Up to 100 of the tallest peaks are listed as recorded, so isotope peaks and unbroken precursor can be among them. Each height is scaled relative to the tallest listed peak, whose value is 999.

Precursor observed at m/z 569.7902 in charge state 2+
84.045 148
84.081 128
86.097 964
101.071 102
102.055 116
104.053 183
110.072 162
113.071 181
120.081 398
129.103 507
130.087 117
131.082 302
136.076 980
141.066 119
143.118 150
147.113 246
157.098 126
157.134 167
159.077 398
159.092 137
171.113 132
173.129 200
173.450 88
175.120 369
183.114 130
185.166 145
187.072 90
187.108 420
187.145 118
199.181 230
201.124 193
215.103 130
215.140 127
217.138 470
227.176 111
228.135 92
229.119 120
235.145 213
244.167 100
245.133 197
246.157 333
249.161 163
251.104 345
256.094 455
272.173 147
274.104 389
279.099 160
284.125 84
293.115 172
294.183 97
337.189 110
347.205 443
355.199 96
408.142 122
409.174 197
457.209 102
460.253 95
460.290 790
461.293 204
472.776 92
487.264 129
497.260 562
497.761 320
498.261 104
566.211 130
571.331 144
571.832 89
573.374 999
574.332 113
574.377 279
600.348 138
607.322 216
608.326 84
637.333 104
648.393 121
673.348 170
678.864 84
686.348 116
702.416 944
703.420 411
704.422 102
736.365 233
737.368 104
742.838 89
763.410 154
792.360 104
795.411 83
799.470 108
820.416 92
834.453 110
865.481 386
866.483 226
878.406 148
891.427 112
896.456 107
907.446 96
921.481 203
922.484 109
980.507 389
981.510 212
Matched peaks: {"175.12": "y1", "246.16": "y2", "347.21": "y3", "460.29": "y4", "573.37": "y5", "702.42": "y6", "865.48": "y7", "980.51": "y8", "159.08": "b2", "274.10": "b3", "566.21": "b5", "141.07": "b2-H2O", "256.09": "b3-H2O", "131.08": "a2", "187.15": "LT-CO internal", "199.18": "IL-CO internal", "215.14": "LT internal", "227.18": "IL internal", "251.10": "DY-CO internal", "279.10": "DY internal", "293.12": "YE internal", "408.14": "DYE internal", "84.05": "imm. E-H2O", "86.10": "imm. L/I", "102.06": "imm. E", "136.08": "imm. Y", "461.29": "y4 iso1", "574.38": "y5 iso1", "703.42": "y6 iso1", "704.42": "y6 iso2", "866.48": "y7 iso1", "981.51": "y8 iso1"}
Potential peptides:
1. ASDYEILTAR (almost certain, 99%)
Modifications: none
Molecular formula: C49H79N13O18
Monoisotopic mass: 1137.5666 Da
Mass error: -0.7 ppm
Share of listed intensity explained: 51%
Bonds covered: 8 of 9
Neutral mass: 1137.566 Da
Further peaks fit a co-eluting peptide: DVSAYINPTR (2+, m/z 568.29): b2 215.10, y4 487.26, y5 600.35, y6 763.41, y7 834.45, y8 921.48

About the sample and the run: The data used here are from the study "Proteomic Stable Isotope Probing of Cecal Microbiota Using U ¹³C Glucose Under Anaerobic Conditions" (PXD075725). Digestion of the proteins employed trypsin. Tandem mass spectra were obtained on Orbitrap Fusion Lumos by means of HCD fragmentation.